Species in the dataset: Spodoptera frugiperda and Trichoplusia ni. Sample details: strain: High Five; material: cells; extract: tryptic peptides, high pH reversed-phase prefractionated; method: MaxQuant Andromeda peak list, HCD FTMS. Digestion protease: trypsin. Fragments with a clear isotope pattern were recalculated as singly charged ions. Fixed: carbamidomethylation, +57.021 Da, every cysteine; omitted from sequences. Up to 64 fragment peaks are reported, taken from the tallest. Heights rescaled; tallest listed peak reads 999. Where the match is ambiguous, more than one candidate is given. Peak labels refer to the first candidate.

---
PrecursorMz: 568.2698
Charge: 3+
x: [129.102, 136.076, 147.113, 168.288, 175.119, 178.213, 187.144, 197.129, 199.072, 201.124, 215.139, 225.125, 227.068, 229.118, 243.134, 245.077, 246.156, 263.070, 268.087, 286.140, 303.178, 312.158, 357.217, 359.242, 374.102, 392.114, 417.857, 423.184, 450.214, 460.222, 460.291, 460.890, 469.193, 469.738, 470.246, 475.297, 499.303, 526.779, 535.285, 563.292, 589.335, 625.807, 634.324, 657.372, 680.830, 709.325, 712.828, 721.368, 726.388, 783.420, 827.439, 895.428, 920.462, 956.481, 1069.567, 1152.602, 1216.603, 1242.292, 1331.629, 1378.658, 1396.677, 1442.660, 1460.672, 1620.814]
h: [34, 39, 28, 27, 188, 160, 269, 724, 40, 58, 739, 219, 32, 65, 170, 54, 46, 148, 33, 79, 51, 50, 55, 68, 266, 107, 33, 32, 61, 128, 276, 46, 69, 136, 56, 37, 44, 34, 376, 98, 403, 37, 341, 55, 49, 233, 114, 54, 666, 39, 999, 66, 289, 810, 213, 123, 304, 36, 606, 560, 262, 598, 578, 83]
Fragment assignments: y1 +R (175.119), y2 +A (246.156), y3 +L (359.242), y4 +T (460.291), y5 +E (589.335), y6 +H (726.388), y7 +T (827.439), y8 +E (956.481), y9 +L (1069.567), y9^2 (535.285), y10 +M(+15.99) (1216.603), y11 +D (1331.629), y12 +E (1460.672), b2 +EL (243.134), y8-H2O^2 (469.738), y9-NH3^2 (526.779), y10-CH4SO (1152.602), y12-CH4SO (1396.677), y12-H2O (1442.660), b2-H2O (225.125), b4-H2O (469.193), a2 (215.139), int ED-H2O (227.068), int ED (245.077), int DM(+15.99) (263.070), int EDM(+15.99)-H2O (374.102), int EDM(+15.99) (392.114)
First choice: ELEDM(+15.99)LETHETLAR
Probability correct: 0.99
Modifications: oxidation on M5 | Elemental formula: C70H115N19O28S | Calculated monoisotopic mass: 1701.7880 Da | Matched intensity: 67% | Backbone bonds with an ion: 12 of 13 | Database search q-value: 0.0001 | Species: Trichoplusia ni | Observed mass: 1701.788 Da | Residues whose order the peaks leave open: E1-L2